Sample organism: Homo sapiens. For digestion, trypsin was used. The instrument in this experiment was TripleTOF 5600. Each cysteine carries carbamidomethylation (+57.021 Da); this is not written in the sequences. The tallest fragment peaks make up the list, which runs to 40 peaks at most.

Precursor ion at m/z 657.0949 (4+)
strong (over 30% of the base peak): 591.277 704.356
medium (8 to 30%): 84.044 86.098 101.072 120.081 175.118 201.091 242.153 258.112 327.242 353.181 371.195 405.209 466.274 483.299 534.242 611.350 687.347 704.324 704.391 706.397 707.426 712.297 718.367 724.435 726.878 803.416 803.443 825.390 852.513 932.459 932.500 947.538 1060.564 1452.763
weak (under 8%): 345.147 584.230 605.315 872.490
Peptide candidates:
* LGALQQLQQQSQELQEVLGETER, 0.99
Modified residues: none
Matched intensity: 63%
Backbone bonds with an ion: 12 of 22
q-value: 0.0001
Protein match: V-type proton ATPase 116 kDa subunit a 3 (TCIRG1, Q13488)
Location: 254-276
Order not shown by the fragments: L1-A3, L4-Q5, Q8-E13, L14-Q15, T21-E22
Identified fragments: 84.044 is imm(E-H2O), 86.098 is imm(L/I), 101.072 is imm(Q), 175.118 is y1, 242.153 is b3, 353.181 is internal-QEL-H2O, 371.195 is internal-QEL, 405.209 is y3, 466.274 is b5-NH3, 483.299 is b5, 534.242 is y4, 591.277 is y5, 611.350 is b6, 704.356 is y6, 724.435 is b7, 803.416 is y7, 932.459 is y8, 1452.763 is b13